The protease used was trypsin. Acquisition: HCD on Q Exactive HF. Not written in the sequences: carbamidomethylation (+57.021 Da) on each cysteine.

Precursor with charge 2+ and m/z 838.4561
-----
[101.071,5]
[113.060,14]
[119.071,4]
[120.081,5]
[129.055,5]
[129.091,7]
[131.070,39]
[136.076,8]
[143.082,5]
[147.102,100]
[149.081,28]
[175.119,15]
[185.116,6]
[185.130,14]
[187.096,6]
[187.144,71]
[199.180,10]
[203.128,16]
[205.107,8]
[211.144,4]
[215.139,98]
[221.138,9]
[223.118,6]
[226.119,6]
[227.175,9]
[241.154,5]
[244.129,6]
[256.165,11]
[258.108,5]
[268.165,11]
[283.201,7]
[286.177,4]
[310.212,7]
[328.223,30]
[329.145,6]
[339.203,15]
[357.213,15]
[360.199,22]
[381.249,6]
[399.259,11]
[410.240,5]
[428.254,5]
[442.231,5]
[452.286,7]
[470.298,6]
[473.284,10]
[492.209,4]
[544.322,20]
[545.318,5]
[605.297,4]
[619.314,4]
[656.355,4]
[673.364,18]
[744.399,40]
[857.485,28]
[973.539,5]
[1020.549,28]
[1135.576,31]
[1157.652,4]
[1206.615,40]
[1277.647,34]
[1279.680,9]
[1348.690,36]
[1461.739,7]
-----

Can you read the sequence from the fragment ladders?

Precursor m/z 838.4561 at 2+ works out to 1674.898 Da neutral mass.

Reading the y ions from the C-terminus, with water plus a proton (19.018) as the start:
y1 175.119: +156.101 = R
y3 360.199: +185.080 = a gap that could be A + N, or G + Q
y4 473.284: +113.085 = L/I
y5 544.322: +71.038 = A
y6 673.364: +129.042 = E
y7 744.399: +71.035 = A
y8 857.485: +113.086 = L/I
y9 1020.549: +163.064 = Y
y10 1135.576: +115.027 = D
y11 1206.615: +71.039 = A
y12 1277.647: +71.032 = A
y13 1348.690: +71.043 = A
Beyond the last y ion, up to the whole peptide (MH+): 327.21 = a gap of unknown composition

In the b series, reading runs from the N-terminus and begins at a proton (1.007):
b2 215.139: +214.132 = a gap that could be L/I + T
b3 328.223: +113.084 = L/I
b4 399.259: +71.036 = A
b5 470.298: +71.039 = A
b7 656.355: +186.057 = a gap that could be A + D, or E + G

From these steps alone: {214.132}LAAADYLAEAL{185.080}R. Mass does not tell L from I, so L stands for either.

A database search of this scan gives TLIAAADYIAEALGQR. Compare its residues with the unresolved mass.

214.132 Da is TL, whose residues add up to 214.132.
185.080 Da is GQ, whose residues add up to 185.080.
Peptide mass: 1674.894 Da (calculated).

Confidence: 99%
Fragment annotation: 101.071 [immonium Q] | 136.076 [immonium Y] | 143.082 [internal-AA] | 175.119 [y(1)] | 185.130 [internal-IA] | 187.144 [a(2)] | 199.180 [internal-LI-28] | 215.139 [b(2)] | 227.175 [internal-LI] | 256.165 [internal-IAA] | 258.108 [internal-AAD] | 310.212 [b(3)-18] | 328.223 [b(3)] | 329.145 [internal-AAAD] | 360.199 [y(3)] | 381.249 [b(4)-18] | 399.259 [b(4)] | 452.286 [b(5)-18] | 470.298 [b(5)] | 473.284 [y(4)] | 544.322 [y(5)] | 656.355 [b(7)] | 673.364 [y(6)] | 744.399 [y(7)] | 857.485 [y(8)] | 1020.549 [y(9)] | 1135.576 [y(10)] | 1206.615 [y(11)] | 1277.647 [y(12)] | 1348.690 [y(13)]